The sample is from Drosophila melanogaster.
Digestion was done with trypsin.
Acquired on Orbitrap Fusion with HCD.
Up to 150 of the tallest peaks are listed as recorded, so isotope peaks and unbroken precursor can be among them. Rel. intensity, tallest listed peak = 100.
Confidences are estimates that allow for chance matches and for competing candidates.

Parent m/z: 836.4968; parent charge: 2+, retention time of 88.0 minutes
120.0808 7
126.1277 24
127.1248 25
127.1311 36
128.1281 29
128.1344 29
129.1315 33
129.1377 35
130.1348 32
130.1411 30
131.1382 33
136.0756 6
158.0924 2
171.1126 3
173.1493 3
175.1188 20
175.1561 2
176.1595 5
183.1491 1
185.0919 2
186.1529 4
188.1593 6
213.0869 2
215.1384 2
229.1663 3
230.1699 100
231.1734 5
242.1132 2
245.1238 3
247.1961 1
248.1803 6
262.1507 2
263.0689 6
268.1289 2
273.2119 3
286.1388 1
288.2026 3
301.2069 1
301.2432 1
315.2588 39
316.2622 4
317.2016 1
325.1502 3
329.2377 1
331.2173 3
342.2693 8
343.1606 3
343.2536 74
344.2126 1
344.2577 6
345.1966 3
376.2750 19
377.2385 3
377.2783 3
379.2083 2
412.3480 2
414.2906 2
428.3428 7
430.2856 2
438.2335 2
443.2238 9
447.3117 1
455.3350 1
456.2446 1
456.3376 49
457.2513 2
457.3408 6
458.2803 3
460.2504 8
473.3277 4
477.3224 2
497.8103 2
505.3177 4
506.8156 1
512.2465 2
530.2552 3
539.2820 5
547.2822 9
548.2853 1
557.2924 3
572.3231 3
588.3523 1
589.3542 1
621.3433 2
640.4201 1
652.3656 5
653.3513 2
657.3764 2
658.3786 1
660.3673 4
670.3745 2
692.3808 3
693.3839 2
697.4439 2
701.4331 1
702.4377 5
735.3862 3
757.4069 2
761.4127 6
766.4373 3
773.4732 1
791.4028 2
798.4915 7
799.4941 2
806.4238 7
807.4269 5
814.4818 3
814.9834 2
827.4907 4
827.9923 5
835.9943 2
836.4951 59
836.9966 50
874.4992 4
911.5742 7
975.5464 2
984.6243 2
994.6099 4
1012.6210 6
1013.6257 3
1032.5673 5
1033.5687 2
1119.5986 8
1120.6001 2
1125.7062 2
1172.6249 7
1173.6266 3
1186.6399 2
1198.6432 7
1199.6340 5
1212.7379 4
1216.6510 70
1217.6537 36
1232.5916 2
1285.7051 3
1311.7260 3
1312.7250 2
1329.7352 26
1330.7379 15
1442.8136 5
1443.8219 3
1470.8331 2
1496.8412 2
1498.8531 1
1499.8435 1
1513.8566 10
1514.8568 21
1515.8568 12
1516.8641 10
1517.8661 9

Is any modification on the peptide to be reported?
Yes, the peptide bears a TMT 6/10/11-plex tag on the N-terminus.

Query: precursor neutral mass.
1670.979 Da. Working: subtract the proton mass 1.00728 from the m/z, then multiply by 2.

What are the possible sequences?
(tmt)-ILPSGTLTISPTSR, firm, 99%

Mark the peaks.
tag reporter 126.13
tag reporter 127.12
tag reporter 127.13
tag reporter 128.13
tag reporter 128.13
tag reporter 129.13
tag reporter 129.14
tag reporter 130.13
tag reporter 130.14
tag reporter 131.14
y1-NH3 158.09
y1 175.12
internal PS 185.09
internal TL 215.14
intact tag 230.17
intact tag isotope 231.17
internal PSG 242.11
y2-NH3 245.12
y2 262.15
internal SPT-H2O 268.13
internal SPT 286.14
a1 315.26
a1 isotope 316.26
internal PSGT 343.16
b1 343.25
b1 isotope 344.26
a2 428.34
y4-NH3 443.22
internal PSGTL 456.24
b2 456.34
b2 isotope 457.34
y4 460.25
y5-NH3 530.26
y5 547.28
y5 isotope 548.29
internal PSGTLT 557.29
b4 640.42
y6 660.37
b5 697.44
y7 761.41
b6 798.49
b6 isotope 799.49
precursor-H2O²⁺ 827.49
precursor-H2O²⁺ isotope 827.99
precursor²⁺ 836.50
precursor²⁺ isotope 837.00
y8 874.50
b7 911.57
y9 975.55
a8 984.62
b8-H2O 994.61
b8 1012.62
b8 isotope 1013.63
y10 1032.57
y10 isotope 1033.57
y11 1119.60
y11 isotope 1120.60
b9 1125.71
y12-H2O 1198.64
b10 1212.74
y12 1216.65
y12 isotope 1217.65
y13-H2O 1311.73
y13-H2O isotope 1312.73
y13 1329.74
y13 isotope 1330.74

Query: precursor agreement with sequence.
That is an error of +1.2 ppm, since the calculated m/z is 836.4958.

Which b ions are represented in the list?
b1, b2, b4, b5, b6, b7, b8, b9 and b10.

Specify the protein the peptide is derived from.
Contactin (Cont, Q9VN14), residues 806 to 819 (shared; other genes: 1).

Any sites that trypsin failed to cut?
Count: 0.